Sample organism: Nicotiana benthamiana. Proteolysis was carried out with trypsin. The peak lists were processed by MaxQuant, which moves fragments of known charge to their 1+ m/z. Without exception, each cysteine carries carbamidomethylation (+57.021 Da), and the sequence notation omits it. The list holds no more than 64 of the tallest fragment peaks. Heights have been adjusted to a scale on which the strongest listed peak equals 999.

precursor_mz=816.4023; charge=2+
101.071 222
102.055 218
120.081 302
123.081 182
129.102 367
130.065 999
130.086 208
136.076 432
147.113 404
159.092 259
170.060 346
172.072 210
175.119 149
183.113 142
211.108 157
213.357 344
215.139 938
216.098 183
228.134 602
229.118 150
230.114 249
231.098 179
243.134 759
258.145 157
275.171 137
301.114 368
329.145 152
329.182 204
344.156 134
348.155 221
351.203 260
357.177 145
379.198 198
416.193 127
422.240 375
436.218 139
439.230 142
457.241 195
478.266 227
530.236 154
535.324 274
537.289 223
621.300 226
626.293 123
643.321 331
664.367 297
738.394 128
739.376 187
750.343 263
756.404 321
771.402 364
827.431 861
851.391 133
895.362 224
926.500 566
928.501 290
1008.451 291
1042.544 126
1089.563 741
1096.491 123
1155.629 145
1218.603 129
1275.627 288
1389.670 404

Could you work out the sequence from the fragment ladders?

The uncharged mass of the precursor at m/z 816.4023 (2+) is 1630.790 Da.

Here is the y series, read from the C-terminus and starting from water plus a proton (19.018):
y1 147.113: +128.095 = K
y2 275.171: +128.058 = Q
y3 422.240: +147.069 = F
y4 535.324: +113.084 = L/I
y5 664.367: +129.043 = maybe E
y6 827.431: +163.064 = Y
y7 926.500: +99.069 = V
y8 1089.563: +163.063 = Y
y9 1218.603: +129.040 = E
y10 1275.627: +57.024 = G
y11 1389.670: +114.043 = N
Subtract the last y ion from the whole peptide (MH+): 242.13 = maybe E + L/I, or K + N; order not shown

b series, N-terminal end first, starting from the mass of a proton (1.007):
b2 243.134: +242.127 = maybe E + L/I, or K + N; order not shown
b3 357.177: +114.043 = N

Putting the steps together: <242.127>NGEYVY<129.043>LFQK. This is not a full sequence. Read L as L or I.

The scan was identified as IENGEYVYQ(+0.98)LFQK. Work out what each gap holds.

- IE: calculated 242.127, observed 242.127
- Q(+0.98): calculated 129.043, observed 129.043
Peptide mass: 1630.788 Da (calculated).

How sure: confident
Fragment ions: {"101.071": "imm Q", "102.055": "imm E", "120.081": "imm F", "129.102": "y1-H2O", "130.086": "y1-NH3", "136.076": "imm Y", "147.113": "y1", "172.072": "NG internal", "215.139": "a2", "243.134": "b2", "258.145": "y2-NH3", "275.171": "y2", "301.114": "ENG internal", "329.182": "a3", "357.177": "b3", "422.240": "y3", "535.324": "y4", "664.367": "y5", "827.431": "y6", "926.500": "y7", "1089.563": "y8", "1218.603": "y9", "1275.627": "y10", "1389.670": "y11"}